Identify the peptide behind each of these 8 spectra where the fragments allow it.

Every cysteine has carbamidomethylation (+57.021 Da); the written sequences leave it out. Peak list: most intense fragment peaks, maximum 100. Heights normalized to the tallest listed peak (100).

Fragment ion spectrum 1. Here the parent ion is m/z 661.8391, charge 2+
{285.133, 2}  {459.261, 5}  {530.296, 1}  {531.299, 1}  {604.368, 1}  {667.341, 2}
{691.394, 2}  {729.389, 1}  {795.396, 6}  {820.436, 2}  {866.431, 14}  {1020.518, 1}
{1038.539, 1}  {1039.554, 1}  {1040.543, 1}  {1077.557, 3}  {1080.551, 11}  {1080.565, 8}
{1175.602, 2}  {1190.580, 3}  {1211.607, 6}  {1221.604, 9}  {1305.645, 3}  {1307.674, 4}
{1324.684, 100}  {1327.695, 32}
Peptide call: LQEMESAVK[Lactyl]SK at M+1
ID confidence: 0.20
Lower-ranked matches: LQEMESAVKSK[Lactyl] at M+1 (0.20)
Assignments (top candidate):
* 604.37 = y5
* 691.39 = y6
* 820.44 = y7
* 1190.58 = y10-H2O

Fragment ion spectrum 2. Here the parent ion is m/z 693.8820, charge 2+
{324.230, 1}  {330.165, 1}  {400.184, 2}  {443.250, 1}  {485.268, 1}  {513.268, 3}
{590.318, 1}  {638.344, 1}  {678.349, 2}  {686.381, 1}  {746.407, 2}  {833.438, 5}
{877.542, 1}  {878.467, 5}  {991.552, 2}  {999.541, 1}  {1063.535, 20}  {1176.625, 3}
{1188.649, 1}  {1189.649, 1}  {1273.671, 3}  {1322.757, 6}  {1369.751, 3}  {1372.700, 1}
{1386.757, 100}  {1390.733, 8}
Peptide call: LPIPK[hydroxyisobutyryl]LEDTM[Oxidation]K
ID confidence: 0.30
Lower-ranked matches: LPIPKLEDTM[Oxidation]K[hydroxyisobutyryl] (0.05)
Assignments (top candidate):
* 324.23 = b3
* 877.54 = b7
* 999.54 = y8-CH4SO
* 1063.54 = y8
* 1176.63 = y9
* 1273.67 = y10
* 1386.76 = p

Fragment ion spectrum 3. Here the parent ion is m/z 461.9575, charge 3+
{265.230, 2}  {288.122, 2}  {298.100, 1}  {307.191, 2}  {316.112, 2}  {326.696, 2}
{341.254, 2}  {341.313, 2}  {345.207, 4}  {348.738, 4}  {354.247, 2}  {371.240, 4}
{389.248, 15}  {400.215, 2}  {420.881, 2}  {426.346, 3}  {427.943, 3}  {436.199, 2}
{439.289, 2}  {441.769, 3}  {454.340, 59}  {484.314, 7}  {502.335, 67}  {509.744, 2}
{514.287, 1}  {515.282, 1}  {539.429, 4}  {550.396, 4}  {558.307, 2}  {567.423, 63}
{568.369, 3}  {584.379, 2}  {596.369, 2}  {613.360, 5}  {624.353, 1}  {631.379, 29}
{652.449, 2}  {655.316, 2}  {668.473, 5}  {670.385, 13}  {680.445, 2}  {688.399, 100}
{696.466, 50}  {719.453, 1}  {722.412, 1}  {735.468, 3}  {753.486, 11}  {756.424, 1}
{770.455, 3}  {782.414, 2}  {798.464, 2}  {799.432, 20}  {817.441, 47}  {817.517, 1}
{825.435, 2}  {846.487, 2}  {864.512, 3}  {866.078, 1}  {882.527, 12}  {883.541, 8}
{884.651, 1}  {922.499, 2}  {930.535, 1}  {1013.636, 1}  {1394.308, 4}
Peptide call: KLVILEGELK[hydroxyisobutyryl]R
ID confidence: 0.90
Elemental formula: C63H114N16O18
Precursor error: +0.7 ppm
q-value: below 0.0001
Source protein: Tropomyosin alpha-4 chain (Tpm4, Q6IRU2)
Taxon: Mus musculus
Residues whose order the peaks leave open: K1-V3, K10-R11
Assignments:
* 307.19 = y4-H2O++
* 316.11 = int EGE
* 341.25 = b3
* 348.74 = b6++
* 371.24 = y2-H2O
* 389.25 = y2
* 400.22 = y6-H2O++
* 426.35 = a4
* 441.77 = b8++
* 454.34 = b4
* 502.34 = y3
* 514.29 = int GELK[hydroxyisobutyryl]
* 539.43 = a5
* 550.40 = b5-NH3
* 567.42 = b5
* 596.37 = b10-H2O++
* 631.38 = y4
* 668.47 = a6
* 670.39 = y5-H2O
* 688.40 = y5
* 696.47 = b6
* 753.49 = b7
* 799.43 = y6-H2O
* 817.44 = y6
* 864.51 = b8-H2O
* 882.53 = b8

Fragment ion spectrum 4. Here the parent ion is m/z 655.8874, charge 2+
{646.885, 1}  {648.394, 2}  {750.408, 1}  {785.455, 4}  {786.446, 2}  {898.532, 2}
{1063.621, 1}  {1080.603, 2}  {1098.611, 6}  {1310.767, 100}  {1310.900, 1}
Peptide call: VLEALHSIK[Lactyl]TK
ID confidence: 0.85
Elemental formula: C59H103N15O18
Precursor error: -0.2 ppm
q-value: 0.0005
Source protein: Carbonic anhydrase 2 (Ca2, P00920)
Taxon: Mus musculus
Residues whose order the peaks leave open: V1-L2, E3-A4, I8-K9, T10-K11
Assignments:
* 646.89 = p-H2O++
* 648.39 = y5
* 750.41 = b7
* 785.46 = y6
* 898.53 = y7
* 1063.62 = b9
* 1080.60 = y9-H2O
* 1098.61 = y9
* 1310.77 = p

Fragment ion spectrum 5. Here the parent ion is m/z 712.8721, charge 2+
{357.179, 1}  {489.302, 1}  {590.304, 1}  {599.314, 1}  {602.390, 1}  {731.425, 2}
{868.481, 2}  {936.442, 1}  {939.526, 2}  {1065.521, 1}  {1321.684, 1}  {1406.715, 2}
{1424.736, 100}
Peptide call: NIEEAHEIQK[hydroxyisobutyryl]K
ID confidence: 0.35
Assignments:
* 357.18 = b3
* 489.30 = y3
* 590.30 = y9-H2O++
* 599.31 = y9++
* 602.39 = y4
* 731.43 = y5
* 868.48 = y6
* 936.44 = b8
* 939.53 = y7
* 1424.74 = p

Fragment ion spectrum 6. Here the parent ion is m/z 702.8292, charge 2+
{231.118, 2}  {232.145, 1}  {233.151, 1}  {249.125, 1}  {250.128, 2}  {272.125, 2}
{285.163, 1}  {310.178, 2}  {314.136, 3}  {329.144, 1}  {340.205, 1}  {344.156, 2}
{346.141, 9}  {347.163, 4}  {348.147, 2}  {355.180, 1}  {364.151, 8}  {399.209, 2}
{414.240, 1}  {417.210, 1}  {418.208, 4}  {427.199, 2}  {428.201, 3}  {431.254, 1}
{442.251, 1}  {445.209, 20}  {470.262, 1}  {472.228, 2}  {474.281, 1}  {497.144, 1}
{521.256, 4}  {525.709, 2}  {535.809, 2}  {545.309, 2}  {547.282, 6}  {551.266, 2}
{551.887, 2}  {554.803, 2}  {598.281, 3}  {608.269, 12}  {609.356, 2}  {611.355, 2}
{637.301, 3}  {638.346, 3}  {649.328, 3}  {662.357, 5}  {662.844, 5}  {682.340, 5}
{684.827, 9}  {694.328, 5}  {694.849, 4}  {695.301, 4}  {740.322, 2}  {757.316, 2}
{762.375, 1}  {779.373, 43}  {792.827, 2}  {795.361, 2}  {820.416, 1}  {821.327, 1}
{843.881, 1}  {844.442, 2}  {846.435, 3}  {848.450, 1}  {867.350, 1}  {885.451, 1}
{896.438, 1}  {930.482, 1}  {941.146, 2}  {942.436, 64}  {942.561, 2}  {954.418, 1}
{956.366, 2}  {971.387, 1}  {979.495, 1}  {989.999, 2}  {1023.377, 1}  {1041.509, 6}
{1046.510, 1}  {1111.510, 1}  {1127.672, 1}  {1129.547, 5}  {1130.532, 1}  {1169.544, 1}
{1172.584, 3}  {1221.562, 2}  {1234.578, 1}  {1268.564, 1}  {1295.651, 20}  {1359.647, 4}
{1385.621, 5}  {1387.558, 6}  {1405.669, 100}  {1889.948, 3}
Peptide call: EFSVYMTK[Lactyl]DGR
ID confidence: 0.90
Elemental formula: C61H93N15O21S
Precursor error: +3.4 ppm
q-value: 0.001
Source protein: Aspartate aminotransferase, mitochondrial (Got2, P05202)
Taxon: Mus musculus
Residues whose order the peaks leave open: E1-S3, G10-R11
Assignments:
* 232.15 = y2
* 249.13 = a2
* 346.14 = b3-H2O
* 347.16 = y3
* 364.15 = b3
* 445.21 = b4-H2O
* 521.26 = y8++
* 547.28 = y4
* 608.27 = b5-H2O
* 757.32 = b6
* 779.37 = y6
* 942.44 = y7
* 1041.51 = y8
* 1111.51 = y9-NH3

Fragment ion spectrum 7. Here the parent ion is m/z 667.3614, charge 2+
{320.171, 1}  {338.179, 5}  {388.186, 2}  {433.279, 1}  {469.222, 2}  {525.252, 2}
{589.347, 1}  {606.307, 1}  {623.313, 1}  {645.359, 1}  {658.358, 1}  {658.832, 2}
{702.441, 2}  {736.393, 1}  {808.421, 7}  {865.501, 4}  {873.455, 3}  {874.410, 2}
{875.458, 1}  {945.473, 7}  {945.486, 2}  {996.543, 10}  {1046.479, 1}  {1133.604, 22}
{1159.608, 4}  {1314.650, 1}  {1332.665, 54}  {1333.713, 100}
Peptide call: SLHMYLEK[Lactyl]LK
ID confidence: 0.70
Assignments:
* 320.17 = b3-H2O
* 338.18 = b3
* 469.22 = b4
* 589.35 = y4
* 658.36 = p-H2O++
* 702.44 = y5
* 865.50 = y6
* 874.41 = b7
* 996.54 = y7
* 1133.60 = y8
* 1333.71 = p

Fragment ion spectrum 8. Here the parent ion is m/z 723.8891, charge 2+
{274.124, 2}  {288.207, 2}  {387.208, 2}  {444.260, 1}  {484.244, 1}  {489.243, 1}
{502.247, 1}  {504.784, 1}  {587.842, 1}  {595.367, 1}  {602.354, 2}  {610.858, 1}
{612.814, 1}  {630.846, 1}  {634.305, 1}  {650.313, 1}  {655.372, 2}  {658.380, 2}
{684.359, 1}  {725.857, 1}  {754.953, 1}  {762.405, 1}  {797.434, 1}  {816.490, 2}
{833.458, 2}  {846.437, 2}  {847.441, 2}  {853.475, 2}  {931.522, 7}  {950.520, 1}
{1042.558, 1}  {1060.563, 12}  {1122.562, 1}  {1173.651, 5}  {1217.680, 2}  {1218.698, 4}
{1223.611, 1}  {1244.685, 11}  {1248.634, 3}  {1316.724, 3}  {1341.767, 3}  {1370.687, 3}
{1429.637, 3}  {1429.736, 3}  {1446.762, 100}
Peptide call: MAALEDK[hydroxyisobutyryl]NSLLR
ID confidence: 0.90
Elemental formula: C61H107N17O21S
Precursor error: +6.1 ppm
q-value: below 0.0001
Source protein: Liprin-alpha 1 (Ppfia1, B8QI33)
Taxon: Mus musculus
Residues whose order the peaks leave open: M1-A2, N8-L10, L11-R12
Assignments:
* 274.12 = b3
* 288.21 = y2
* 387.21 = b4
* 602.35 = y5
* 816.49 = y6
* 931.52 = y7
* 1042.56 = y8-H2O
* 1060.56 = y8
* 1173.65 = y9
* 1244.69 = y10
* 1446.76 = p

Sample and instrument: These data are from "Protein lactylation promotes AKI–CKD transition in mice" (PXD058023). Taxon: Mus musculus. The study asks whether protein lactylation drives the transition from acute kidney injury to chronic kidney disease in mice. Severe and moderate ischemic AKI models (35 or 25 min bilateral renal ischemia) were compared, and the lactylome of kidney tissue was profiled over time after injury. Peptides were produced with trypsin as the protease. Instrument = timsTOF Pro. These are deconvoluted peaks, so an ion of higher charge, the precursor included, can appear at its 1+ m/z.